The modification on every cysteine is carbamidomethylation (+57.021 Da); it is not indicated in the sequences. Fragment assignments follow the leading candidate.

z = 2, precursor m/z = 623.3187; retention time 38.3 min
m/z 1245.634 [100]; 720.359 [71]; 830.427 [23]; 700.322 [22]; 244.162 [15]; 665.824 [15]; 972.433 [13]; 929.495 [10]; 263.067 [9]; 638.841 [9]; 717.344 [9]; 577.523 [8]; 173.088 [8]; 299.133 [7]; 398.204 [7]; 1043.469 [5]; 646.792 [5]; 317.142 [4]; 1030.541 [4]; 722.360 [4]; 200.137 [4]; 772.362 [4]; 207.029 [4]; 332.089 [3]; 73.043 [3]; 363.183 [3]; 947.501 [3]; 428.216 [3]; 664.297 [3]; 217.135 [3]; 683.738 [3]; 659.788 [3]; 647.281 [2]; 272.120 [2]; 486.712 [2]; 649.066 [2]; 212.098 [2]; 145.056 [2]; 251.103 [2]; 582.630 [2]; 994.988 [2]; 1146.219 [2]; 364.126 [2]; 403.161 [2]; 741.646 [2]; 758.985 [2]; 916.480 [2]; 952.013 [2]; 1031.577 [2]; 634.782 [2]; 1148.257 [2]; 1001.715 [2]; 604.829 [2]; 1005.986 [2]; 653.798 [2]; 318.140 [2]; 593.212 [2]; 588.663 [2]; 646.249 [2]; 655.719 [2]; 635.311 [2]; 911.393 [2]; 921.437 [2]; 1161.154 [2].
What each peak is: 244.162 is y2 +PK | 717.344 is y6 | 830.427 is y7 +I | 929.495 is y8 +V | 1030.541 is y9 +T | 317.142 is b4 | 700.322 is y6-NH3 | 299.133 is b4-H2O | 398.204 is b5-H2O | 1245.634 is parent
Match: SGATVIETNEPK
How sure: very likely, 90%
Other contenders: none found
Calculated mass: 1244.6248 Da | Explained intensity: 45% | Backbone bonds with an ion: 5 of 11 | Protein: Cysteine synthase A (CPM_0855, A0A1N5U8Y7) | Residues: 116-127 | Species: Cuniculiplasma divulgatum | Neutral mass: 1244.623 Da

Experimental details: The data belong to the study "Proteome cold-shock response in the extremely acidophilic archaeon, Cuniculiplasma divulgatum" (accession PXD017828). Source species: Cuniculiplasma divulgatum. Recorded for this sample: strain: S5 (JCM 30642T); material: cells; medium: modified DSMZ medium 88. Enzyme: trypsin.